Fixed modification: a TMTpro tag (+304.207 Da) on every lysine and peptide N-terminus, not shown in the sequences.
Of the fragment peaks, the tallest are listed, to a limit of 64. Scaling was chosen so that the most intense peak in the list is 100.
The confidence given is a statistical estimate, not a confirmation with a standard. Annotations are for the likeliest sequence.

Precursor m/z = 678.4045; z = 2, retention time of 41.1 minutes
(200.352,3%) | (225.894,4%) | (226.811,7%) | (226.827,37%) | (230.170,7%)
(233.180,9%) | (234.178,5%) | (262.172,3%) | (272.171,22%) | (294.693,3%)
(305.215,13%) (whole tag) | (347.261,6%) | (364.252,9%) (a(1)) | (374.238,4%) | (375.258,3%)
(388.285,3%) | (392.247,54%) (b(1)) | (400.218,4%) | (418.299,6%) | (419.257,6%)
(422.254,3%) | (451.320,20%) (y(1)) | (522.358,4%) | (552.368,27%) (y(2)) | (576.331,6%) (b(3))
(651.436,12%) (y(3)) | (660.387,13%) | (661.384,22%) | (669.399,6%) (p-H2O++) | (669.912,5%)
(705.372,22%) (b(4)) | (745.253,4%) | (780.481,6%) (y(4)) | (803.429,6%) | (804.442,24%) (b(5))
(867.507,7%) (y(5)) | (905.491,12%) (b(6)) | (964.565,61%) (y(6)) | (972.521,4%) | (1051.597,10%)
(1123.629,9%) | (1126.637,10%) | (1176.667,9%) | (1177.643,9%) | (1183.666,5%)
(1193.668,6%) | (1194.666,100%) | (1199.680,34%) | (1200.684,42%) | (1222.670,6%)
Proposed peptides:
1. SPSEVTK (prob. 0.99)
Mass error: -0.6 ppm
Explained intensity: 39%
Cleavages seen: 6 of 6
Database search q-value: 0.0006
Protein match: Chaperone protein HtpG (htpG, P61184)
Location: 231-237
Species: Bdellovibrio bacteriovorus
Precursor neutral mass: 1354.794 Da

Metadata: Sample: Bdellovibrio bacteriovorus HD100. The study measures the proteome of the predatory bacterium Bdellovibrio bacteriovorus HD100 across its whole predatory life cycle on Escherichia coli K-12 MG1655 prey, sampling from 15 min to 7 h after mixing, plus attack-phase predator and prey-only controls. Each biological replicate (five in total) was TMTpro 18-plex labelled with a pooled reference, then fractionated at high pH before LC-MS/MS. The sample: strain: HD100 and K-12 MG1655; material: cell pellet; genotype: wild type; medium: Ca/HEPES buffer. The digest was prepared with trypsin. What were the spectra measured on? Orbitrap Fusion Lumos.